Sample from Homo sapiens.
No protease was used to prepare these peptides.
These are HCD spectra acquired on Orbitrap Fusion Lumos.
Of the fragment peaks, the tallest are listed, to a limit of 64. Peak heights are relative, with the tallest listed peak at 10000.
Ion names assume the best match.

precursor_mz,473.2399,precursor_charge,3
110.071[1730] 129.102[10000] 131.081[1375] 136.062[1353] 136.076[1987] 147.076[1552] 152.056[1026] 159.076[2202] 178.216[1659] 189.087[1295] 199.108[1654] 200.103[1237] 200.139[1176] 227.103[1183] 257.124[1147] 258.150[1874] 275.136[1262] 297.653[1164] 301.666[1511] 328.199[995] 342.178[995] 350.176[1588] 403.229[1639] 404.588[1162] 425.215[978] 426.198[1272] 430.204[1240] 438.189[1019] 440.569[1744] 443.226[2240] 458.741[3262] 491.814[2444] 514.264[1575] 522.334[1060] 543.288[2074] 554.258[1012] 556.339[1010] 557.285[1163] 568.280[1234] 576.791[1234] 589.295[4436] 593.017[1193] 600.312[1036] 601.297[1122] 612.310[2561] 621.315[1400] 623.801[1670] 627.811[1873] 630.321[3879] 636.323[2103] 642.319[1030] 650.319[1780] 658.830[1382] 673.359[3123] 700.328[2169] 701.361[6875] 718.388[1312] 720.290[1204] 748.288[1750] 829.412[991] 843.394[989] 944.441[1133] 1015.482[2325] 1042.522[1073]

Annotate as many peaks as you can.
* 147.076 = y2
* 275.136 = y3
* 403.229 = y4
* 589.295 = y6
* 658.830 = y13++
* 159.076 = b2
* 430.204 = b4
* 543.288 = b5
* 630.321 = b6
* 701.361 = b7
* 829.412 = b8
* 944.441 = b9
* 1015.482 = b10
* 636.323 = b12++
* 257.124 = y3-H2O
* 700.328 = y7-NH3
* 350.176 = y7-H2O++
* 621.315 = y12-H2O++
* 650.319 = y13-NH3++
* 612.310 = b6-H2O
* 342.178 = b7-H2O++
* 627.811 = b12-NH3++
* 131.081 = a2
* 673.359 = a7
* 200.103 = int AQ
* 200.139 = int AK
* 328.199 = int AKQ
* 443.226 = int QDAK

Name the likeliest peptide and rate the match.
{"TGDRISAQDAKQAG": "99%"}

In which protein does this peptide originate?
Enoyl-CoA hydratase, mitochondrial (ECHS1, P30084), residues 194 to 207.

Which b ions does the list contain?
b2, b4, b5, b6, b7, b8, b9, b10 and b12.

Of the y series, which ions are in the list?
y2, y3, y4, y6 and y13.